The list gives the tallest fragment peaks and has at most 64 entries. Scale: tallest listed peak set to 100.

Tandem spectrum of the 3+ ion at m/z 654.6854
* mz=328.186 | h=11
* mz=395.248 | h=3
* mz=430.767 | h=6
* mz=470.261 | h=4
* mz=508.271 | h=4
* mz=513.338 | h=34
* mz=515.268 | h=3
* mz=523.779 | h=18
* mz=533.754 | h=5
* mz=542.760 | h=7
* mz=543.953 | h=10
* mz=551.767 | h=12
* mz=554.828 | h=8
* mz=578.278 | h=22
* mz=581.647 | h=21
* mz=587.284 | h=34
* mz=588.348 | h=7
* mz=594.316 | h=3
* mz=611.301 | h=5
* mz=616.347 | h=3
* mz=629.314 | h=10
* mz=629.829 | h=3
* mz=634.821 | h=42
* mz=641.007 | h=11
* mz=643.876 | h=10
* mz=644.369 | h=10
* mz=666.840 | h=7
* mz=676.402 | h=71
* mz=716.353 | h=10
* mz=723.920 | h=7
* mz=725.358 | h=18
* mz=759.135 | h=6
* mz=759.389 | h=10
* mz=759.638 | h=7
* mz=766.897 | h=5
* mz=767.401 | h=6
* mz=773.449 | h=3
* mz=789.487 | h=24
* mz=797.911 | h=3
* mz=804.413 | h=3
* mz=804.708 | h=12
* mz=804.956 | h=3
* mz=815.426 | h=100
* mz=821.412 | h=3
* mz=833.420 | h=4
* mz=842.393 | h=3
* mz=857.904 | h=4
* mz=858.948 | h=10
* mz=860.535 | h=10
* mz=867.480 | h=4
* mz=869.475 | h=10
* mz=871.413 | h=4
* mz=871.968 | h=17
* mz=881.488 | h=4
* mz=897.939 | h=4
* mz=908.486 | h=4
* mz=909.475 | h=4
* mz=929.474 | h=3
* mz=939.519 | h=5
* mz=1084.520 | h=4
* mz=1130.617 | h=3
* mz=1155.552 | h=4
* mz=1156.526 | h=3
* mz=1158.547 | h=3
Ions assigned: 513.338 -> y5; 676.402 -> y6 +Y; 789.487 -> y7 +L; 395.248 -> y7^2; 860.535 -> y8 +A; 430.767 -> y8^2; 723.920 -> y13^2; 773.449 -> y14^2 +V; 881.488 -> y16^2 +SQ[+0.9840]; 629.314 -> b6; 551.767 -> b10^2; 587.284 -> b11^2 +A; 725.358 -> b13^2 +LY; 858.948 -> b16^2 +PGI; 908.486 -> b17^2 +V; 594.316 -> y11-H2O^2; 611.301 -> b6-H2O; 1084.520 -> b10-H2O; 542.760 -> b10-H2O^2; 1155.552 -> b11-H2O; 1156.526 -> b11-NH3; 578.278 -> b11-H2O^2; 634.821 -> b12-H2O^2; 716.353 -> b13-H2O^2
Possible identities:
#1 EASQ[+0.9840]VIKESEALYPGIVK, probability 95%
Modified residues: deamidation on Q4
Chemical formula: C88H144N20O30
Precursor mass error: -0.7 ppm
Backbone bonds with an ion: 10 of 17
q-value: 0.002
Order not shown by the fragments: E1-A2, S3-Q4, K7-E10, P14-I16

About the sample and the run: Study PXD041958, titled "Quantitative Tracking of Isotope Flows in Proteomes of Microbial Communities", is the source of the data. The study develops a proteomic stable isotope probing method that identifies and quantifies 15N incorporation into thousands of proteins from microbial community samples. It was validated with acid mine drainage biofilm standards of known 15N enrichment and then used to follow 15N flow from established into regrowing biofilms over time. These runs are repeat injections of one dynamic SIP sample at the first time point. Protease for the digest: trypsin. Precursors were fragmented using CID; instrument: LTQ Orbitrap Velos.